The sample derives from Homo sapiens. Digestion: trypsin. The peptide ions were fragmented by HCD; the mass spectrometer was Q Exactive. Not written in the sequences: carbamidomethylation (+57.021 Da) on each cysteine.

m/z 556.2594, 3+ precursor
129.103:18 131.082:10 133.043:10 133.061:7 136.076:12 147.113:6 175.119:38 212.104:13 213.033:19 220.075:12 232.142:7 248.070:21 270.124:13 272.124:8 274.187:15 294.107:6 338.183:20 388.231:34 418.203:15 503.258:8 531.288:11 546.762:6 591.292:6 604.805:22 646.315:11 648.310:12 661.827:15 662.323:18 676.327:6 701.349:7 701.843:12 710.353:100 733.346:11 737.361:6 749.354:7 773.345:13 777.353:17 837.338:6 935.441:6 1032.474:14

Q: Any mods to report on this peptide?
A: No reportable modification.

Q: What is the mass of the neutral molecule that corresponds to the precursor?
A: Applying (m/z − 1.00728) × 3 yields 1665.756 Da.

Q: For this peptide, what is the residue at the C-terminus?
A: R (arginine).

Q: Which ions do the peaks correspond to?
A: 133.043 immonium C(cam) | 175.119 y1 | 212.104 int PN | 220.075 a2 | 248.070 b2 | 274.187 y2 | 388.231 y3 | 503.258 y4 | 546.762 y9-NH3²⁺ | 604.805 y10²⁺ | 661.827 y11²⁺ | 701.349 y12-H2O²⁺ | 701.843 y12-NH3²⁺ | 710.353 y12²⁺ | 737.361 y6

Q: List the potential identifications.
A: SCPNVSERSFDNVR
Probability: 99%

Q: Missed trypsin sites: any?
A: Number missed: 1, directly after R8.

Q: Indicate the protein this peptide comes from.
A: Beta-crystallin A3 (CRYBA1, P05813), residues 51 to 64.